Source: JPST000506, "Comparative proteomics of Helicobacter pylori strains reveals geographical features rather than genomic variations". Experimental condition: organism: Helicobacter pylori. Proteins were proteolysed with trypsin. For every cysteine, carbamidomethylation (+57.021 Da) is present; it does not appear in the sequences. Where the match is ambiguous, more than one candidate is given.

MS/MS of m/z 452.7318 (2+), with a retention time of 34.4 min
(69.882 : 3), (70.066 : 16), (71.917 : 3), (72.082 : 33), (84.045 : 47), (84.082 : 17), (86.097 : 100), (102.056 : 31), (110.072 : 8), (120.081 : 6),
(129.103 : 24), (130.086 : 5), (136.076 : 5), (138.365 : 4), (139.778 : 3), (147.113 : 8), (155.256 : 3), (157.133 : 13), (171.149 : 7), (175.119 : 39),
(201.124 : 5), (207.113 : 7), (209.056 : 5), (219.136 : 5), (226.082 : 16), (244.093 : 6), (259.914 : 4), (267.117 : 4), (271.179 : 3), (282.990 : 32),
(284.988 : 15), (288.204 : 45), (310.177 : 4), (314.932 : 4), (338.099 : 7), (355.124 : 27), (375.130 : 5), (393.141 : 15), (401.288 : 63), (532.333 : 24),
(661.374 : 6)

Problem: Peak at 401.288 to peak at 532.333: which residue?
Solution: Between the peaks lies a gap of 131.045, matching methionine (M), for which the residue mass is 131.040.

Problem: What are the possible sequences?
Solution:
* ENEMLIR - 99%

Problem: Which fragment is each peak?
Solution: 84.05 [imm E-18] | 86.10 [imm L/I] | 102.06 [a1] | 175.12 [y1] | 226.08 [b2-18] | 244.09 [b2] | 271.18 [y2-17] | 288.20 [y2] | 355.12 [b3-18] | 401.29 [y3] | 532.33 [y4] | 661.37 [y5]

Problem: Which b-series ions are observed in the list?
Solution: b2.

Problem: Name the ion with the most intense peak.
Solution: The signal at m/z 86.097 corresponds to imm L/I, namely the immonium ion of leucine or isoleucine.